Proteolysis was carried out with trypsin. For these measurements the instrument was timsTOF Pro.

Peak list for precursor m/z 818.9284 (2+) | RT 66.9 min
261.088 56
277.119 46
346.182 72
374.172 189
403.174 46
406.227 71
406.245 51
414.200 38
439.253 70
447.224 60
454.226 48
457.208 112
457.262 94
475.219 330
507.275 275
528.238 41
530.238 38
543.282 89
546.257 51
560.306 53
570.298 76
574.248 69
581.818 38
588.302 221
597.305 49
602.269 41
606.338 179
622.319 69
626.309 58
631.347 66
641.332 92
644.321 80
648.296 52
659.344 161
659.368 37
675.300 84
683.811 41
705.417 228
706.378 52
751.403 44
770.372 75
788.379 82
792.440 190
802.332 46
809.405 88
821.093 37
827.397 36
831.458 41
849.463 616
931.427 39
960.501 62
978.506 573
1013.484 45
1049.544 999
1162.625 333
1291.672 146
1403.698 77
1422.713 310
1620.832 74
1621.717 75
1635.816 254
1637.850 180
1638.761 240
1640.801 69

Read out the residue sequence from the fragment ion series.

The precursor m/z of 818.9284 at charge 2+ translates to a neutral mass of 1635.842 Da.

y series read C-terminus first; origin at water plus a proton (19.018):
y? 406.227: +387.209 = a gap (residues unknown)
y? 507.275: +101.048 = T
y? 606.338: +99.063 = V
y? 705.417: +99.079 = V
y? 792.440: +87.023 = S
y? 849.463: +57.023 = G
y? 978.506: +129.043 = E
y? 1049.544: +71.038 = A
y? 1162.625: +113.081 = L/I
y? 1291.672: +129.047 = E
y? 1422.713: +131.041 = M
Spacing between the final y ion and MH+: 214.14 = perhaps L/I + T (order unknown)

b ladder, read from the N-terminal end, beginning with a proton (1.007):
b? 346.182: +345.175 = a gap (residues unknown)
b? 475.219: +129.037 = E
b? 588.302: +113.083 = L/I
b? 659.344: +71.042 = A
b? 788.379: +129.035 = E
b? 1403.698: +615.319 = a gap (residues unknown)
Remaining mass between the last b ion and MH+ - H2O: 215.14 = perhaps K + S (order unknown)

Given the precursor mass, the b ion at 1403.698 and the y ion at 406.227 break bonds that are 172.07 apart: perhaps A + T, or D + G (order unknown)

Together the steps give (214.14 Da)MELAEGSVVT(172.07 Da)(215.14 Da), with each open stretch written as its mass. L = Leu or Ile.

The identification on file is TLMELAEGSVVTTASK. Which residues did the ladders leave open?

The gap of 214.14 is TL, calculated 214.132.
The gap of 172.07 is TA, calculated 172.085.
The gap of 215.14 is SK, calculated 215.127.
Total: 1635.839 Da calculated, 1635.842 Da from the precursor.

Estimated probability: 99%
Identified fragments: 1049.544 [y11] | 849.463 [y9] | 978.506 [y10] | 1162.625 [y12] | 475.219 [b4] | 1422.713 [y14] | 507.275 [y5] | 705.417 [y7] | 588.302 [b5] | 792.440 [y8] | 374.172 [internal-LME] | 606.338 [y6] | 659.344 [b6] | 1291.672 [y13] | 457.208 [b4-H2O] | 641.332 [b6-H2O] | 788.379 [b7] | 1403.698 [b14] | 570.298 [b5-H2O] | 770.372 [b7-H2O] | 346.182 [b3] | 406.227 [y4] | 631.347 [a6] | 960.501 [y10-H2O] | 447.224 [a4] | 261.088 [internal-ME] | 560.306 [a5] | 1013.484 [b10-H2O] | 831.458 [y9-H2O] | 581.818 [y12++] | 827.397 [b8-H2O]